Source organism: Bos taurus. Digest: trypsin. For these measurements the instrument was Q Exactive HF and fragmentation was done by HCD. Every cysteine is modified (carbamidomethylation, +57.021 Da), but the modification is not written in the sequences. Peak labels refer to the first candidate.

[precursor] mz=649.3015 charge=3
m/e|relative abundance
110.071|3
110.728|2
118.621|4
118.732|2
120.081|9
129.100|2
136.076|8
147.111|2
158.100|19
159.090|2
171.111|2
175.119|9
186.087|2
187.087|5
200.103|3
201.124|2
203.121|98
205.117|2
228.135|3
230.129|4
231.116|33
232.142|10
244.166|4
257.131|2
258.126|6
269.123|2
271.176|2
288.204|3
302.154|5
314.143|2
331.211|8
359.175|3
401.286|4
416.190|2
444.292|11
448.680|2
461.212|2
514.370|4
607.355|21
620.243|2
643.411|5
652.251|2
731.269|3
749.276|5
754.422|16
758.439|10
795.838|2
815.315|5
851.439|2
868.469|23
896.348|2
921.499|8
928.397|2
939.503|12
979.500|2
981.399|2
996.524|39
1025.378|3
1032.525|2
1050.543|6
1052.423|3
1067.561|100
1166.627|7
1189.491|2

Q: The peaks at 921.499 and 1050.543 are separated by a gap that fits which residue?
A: The spacing of 129.044 matches glutamate (E), whose residue mass is 129.043.

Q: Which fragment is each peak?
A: y6 = 758.439 | imm(F) = 120.081 | y1 = 175.119 | imm(Y) = 136.076 | y7 = 921.499 | y8 = 1050.543 | y5 = 643.411 | b6 = 749.276 | y4 = 514.370 | y3 = 401.286 | b8 = 1025.378 | b6-H2O = 731.269 | y2 = 288.204 | imm(H) = 110.071 | b7 = 896.348 | y2-NH3 = 271.176 | b7++ = 448.680 | b10++ = 652.251 | b5 = 620.243 | y8-H2O = 1032.525

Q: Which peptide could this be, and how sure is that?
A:
#1 EHHTDEFEYDELILR	99%
Likely also present: MVAGANFYIVGR, 2+, precursor 649.34. Ions: b2 = 231.116 | b3 = 302.154 | y3 = 331.211 | b4 = 359.175 | y4 = 444.292 | y5 = 607.355 | y6 = 754.422 | y7 = 868.469 | y8 = 939.503 | y9 = 996.524 | y10 = 1067.561 | y11 = 1166.627